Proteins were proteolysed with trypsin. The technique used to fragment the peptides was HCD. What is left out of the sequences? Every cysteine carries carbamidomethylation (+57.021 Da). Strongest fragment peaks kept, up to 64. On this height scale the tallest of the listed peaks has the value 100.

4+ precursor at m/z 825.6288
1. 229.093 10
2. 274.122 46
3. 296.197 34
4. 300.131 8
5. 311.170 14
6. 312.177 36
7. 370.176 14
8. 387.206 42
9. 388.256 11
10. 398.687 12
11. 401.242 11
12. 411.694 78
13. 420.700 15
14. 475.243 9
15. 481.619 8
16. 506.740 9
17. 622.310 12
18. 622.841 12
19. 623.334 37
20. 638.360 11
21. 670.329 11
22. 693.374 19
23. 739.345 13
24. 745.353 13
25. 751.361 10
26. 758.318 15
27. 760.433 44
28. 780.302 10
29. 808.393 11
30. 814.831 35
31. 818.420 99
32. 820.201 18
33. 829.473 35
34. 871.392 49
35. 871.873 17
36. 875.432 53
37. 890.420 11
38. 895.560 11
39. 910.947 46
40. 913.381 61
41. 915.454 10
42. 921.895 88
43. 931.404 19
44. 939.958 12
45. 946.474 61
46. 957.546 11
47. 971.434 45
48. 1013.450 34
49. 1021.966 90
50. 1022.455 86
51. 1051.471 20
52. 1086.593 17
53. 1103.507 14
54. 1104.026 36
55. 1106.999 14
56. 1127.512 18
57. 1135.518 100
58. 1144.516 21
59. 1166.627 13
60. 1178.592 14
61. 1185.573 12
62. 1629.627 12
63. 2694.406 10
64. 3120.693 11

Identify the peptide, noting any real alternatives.
ICLPADCTVGGITVTLDNNSM[Oxidation]WNEFYHR
Certainty: 0.99

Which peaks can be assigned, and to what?
mz,ion
274.122,b2+
312.177,y2+
387.206,b3+
475.243,y3+
622.310,y4+
670.329,b6+
751.361,y5+
814.831,y12++
913.381,b8-H2O+
921.895,y14++
931.404,b8+
971.434,y15++
1013.450,y16-NH3++
1021.966,y16++
1051.471,y7+
1106.999,y18++
1135.518,y19++
1144.516,b11+

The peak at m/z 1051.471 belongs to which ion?
The peak at m/z 1051.471 belongs to y7+, i.e. the last 7 residues (WNEFYHR), charge 1+.

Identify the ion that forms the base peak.
Peak at m/z 1135.518, assigned y19++: the last 19 residues (GGITVTLDNNSMWNEFYHR), charge 2+.

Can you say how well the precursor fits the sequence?
Computed m/z 825.6284, giving +0.5 ppm error.